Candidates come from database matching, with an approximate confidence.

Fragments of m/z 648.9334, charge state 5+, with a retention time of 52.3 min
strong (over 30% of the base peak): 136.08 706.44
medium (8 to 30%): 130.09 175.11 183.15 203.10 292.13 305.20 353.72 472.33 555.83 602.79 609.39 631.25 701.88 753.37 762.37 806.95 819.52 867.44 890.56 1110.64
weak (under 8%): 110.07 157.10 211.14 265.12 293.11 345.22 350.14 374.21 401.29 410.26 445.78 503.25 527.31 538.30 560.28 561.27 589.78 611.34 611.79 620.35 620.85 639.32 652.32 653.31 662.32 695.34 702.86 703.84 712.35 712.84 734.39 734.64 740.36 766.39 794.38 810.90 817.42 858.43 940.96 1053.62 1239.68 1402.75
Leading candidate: unassigned
Observed mass: 3239.631 Da

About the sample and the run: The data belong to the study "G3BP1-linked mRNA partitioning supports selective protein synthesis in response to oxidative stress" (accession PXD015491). Material from Homo sapiens was analysed. Conditions of this sample: strain: PC-3; material: cells; extract: streptavidin pull-down of APEX-biotinylated proteins; silac mix: light empty-vector APEX control and heavy APEX-G3BP1. The peptides come from proteins digested with trypsin. Instrument: Orbitrap Fusion Lumos (fragmentation by HCD).